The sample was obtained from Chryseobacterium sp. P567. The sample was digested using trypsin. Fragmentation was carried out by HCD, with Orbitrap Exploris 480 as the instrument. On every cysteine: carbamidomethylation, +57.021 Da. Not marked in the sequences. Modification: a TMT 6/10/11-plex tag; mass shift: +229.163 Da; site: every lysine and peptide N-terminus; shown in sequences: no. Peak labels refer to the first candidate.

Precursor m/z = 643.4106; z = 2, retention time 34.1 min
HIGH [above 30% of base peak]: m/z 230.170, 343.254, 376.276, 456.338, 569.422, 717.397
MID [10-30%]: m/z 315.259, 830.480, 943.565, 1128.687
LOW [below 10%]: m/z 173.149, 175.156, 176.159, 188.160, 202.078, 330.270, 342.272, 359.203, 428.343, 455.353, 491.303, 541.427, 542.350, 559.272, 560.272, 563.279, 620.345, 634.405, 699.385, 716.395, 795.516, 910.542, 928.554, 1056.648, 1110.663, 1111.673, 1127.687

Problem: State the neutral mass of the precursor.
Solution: With 1.00728 as the proton mass, (m/z − 1.00728) × 2 = 1284.807 Da.

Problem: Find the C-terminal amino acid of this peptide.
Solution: Lysine (K)

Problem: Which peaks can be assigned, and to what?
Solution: y(4) 717.397 | b(2) 456.338 | b(3) 569.422 | whole tag 230.170 | b(1) 343.254 | y(1) 376.276 | y(5) 830.480 | y(6) 943.565 | a(1) 315.259 | a(3) 541.427 | y(2) 491.303 | b(6) 910.542 | a(2) 428.343 | y(3) 620.345 | b(5) 795.516 | y(4)-H2O 699.385 | parent-H2O++ 634.405 | y(4)++ 359.203

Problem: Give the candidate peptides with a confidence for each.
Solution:
1. LLIPEDK (0.99)

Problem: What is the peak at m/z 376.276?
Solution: The m/z 376.276 peak is y(1), meaning the last residue (K), charge 1+.